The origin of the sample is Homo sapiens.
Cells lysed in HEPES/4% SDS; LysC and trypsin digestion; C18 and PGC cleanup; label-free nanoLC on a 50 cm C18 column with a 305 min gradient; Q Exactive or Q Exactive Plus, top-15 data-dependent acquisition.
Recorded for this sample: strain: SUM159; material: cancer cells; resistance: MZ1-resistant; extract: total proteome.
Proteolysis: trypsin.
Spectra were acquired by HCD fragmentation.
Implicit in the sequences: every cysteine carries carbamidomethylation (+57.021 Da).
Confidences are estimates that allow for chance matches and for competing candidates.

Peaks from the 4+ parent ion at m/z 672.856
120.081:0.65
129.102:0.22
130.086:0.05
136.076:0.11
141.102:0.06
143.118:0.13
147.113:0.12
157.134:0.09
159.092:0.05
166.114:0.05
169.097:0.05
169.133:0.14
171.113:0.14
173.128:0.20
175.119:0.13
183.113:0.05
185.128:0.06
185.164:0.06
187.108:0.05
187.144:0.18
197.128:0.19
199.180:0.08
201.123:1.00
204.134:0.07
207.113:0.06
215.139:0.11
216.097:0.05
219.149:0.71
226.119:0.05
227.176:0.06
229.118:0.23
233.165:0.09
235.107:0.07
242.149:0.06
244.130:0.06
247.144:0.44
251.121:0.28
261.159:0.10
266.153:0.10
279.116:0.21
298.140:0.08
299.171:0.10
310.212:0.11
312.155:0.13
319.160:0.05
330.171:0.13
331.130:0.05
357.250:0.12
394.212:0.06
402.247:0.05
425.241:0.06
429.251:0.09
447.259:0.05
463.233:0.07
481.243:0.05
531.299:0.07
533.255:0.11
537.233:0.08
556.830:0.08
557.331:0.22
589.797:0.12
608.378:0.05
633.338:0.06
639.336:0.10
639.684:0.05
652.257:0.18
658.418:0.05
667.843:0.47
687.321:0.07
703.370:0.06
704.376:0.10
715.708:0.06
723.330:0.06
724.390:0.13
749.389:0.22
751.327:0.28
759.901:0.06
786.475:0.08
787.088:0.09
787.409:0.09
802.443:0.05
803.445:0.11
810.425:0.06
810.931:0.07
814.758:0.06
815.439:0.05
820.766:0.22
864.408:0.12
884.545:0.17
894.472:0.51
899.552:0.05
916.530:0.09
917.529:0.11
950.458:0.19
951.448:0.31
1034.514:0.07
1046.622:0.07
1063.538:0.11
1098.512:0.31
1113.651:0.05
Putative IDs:
1. DITLTNDKPATAIGVIGNFTDAERR, 0.99
Theoretical neutral mass: 2687.3879 Da
Explained intensity: 37%
Cleavages seen: 15 of 24
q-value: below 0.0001
Protein match: Kinesin-1 heavy chain (KIF5B, P33176)
Position in protein: 395-419
Measured neutral mass: 2687.395 Da
Annotation: 120.081: immonium F | 166.114: y2²⁺ | 175.119: y1 | 201.123: a2 | 226.119: internal ATA-H2O | 229.118: b2 | 242.149: internal AIG | 244.130: internal ATA | 266.153: y4²⁺ | 312.155: b3-H2O | 330.171: b3 | 425.241: b4-H2O | 531.299: y4 | 533.255: y9²⁺ | 589.797: y10²⁺ | 639.336: y11²⁺ | 667.843: y12²⁺ | 715.708: y20³⁺ | 724.390: y13²⁺ | 749.389: y21³⁺ | 759.901: y14²⁺ | 787.088: y22³⁺ | 803.445: b16-H2O²⁺ | 810.425: y15²⁺ | 810.931: y15²⁺+i | 820.766: y23³⁺ | 894.472: y17²⁺